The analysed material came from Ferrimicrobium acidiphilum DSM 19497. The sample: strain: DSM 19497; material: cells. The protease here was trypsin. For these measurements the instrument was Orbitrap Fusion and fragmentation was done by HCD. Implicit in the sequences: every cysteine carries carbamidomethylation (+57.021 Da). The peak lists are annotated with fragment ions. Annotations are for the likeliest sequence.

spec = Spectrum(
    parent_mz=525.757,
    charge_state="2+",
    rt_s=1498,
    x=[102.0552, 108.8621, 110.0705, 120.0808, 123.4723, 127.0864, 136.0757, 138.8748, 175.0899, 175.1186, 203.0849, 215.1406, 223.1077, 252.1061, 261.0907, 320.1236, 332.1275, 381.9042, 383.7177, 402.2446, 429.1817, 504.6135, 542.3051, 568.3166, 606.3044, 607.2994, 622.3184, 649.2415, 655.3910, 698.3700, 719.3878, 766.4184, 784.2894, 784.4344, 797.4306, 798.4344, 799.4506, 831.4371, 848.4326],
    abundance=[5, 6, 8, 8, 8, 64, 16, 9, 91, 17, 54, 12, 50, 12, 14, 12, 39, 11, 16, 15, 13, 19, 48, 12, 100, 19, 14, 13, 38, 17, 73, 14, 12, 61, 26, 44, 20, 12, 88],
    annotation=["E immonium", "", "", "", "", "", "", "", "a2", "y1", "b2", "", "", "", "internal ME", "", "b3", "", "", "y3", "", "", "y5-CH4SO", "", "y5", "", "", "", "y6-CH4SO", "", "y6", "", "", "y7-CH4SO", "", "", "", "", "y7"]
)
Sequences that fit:
1. AMELGM[Oxidation]INR, probability 99%
Share of listed intensity explained: 58%
Cleavages seen: 5 of 8
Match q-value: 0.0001
Source protein: Carnitinyl-CoA dehydratase (caiD, A0A0D8FTJ5)
Organism: Ferrimicrobium acidiphilum